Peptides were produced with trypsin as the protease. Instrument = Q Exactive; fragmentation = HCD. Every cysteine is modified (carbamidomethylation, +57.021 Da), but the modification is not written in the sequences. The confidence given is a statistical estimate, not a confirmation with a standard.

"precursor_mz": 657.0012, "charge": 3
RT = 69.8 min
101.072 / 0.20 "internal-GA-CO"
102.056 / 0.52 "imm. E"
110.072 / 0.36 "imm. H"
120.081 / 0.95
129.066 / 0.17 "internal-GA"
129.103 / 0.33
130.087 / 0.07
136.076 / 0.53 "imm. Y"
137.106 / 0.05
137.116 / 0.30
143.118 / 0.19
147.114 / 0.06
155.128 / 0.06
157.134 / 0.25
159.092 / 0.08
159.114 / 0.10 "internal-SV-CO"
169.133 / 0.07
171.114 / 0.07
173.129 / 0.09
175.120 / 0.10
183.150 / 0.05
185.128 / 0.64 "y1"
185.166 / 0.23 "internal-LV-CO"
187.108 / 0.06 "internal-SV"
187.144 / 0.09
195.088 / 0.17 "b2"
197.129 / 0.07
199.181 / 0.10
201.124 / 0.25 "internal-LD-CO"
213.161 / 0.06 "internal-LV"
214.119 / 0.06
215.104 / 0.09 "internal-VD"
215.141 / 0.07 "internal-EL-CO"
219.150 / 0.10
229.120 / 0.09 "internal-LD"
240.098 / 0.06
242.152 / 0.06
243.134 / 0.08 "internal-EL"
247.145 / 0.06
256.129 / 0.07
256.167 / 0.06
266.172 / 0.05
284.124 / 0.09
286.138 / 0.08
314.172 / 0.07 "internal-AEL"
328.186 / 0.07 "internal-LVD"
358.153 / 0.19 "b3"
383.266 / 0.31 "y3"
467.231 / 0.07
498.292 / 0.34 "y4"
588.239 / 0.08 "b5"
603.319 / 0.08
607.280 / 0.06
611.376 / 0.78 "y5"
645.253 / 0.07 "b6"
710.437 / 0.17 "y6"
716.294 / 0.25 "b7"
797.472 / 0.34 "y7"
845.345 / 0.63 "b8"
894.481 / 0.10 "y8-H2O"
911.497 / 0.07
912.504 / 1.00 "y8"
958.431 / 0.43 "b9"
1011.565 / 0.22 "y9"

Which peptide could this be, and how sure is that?
GHYTEGAELVDSVLDVVR(+10.01) (near certain, 99%)

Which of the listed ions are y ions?
y1, y3, y4, y5, y6, y7, y8 and y9.